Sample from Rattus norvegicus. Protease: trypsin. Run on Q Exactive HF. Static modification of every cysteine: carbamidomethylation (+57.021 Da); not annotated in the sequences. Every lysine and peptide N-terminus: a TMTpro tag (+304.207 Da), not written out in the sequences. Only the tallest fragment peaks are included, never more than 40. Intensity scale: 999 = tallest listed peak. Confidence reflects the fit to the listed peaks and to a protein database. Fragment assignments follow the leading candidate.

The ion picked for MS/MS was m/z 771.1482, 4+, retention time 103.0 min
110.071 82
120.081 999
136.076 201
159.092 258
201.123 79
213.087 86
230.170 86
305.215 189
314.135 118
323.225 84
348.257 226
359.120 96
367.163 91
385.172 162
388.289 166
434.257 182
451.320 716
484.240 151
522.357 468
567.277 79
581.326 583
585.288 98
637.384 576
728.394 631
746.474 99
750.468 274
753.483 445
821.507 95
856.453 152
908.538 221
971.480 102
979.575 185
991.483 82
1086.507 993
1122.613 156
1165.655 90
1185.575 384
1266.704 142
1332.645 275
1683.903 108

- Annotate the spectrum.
  451.320: y1 | 522.357: y2 | 637.384: y3 | 750.468: y4 | 821.507: y5 | 908.538: y6 | 979.575: y7 | 1165.655: y8 | 1266.704: y9 | 434.257: b1 | 581.326: b2 | 728.394: b3 | 856.453: b4 | 971.480: b5 | 1086.507: b6 | 1185.575: b7 | 1332.645: b8 | 201.123: int. VT | 213.087: int. PD | 314.135: int. PDT | 359.120: int. QDD | 385.172: int. PDTA | 484.240: int. PDTAV | 585.288: int. PDTAVT | 120.081: imm(F) | 159.092: imm(W) | 305.215: cleaved tag

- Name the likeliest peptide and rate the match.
  EFFQDDVFPDTAVTWASALDAK [near certain, 99%]

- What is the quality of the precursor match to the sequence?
  Since the calculated m/z is 771.1480, the error works out to +0.3 ppm.

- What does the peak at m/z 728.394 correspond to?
  The ion b3 gives the peak at m/z 728.394; it corresponds to the first 3 residues (EFF), charge 1+.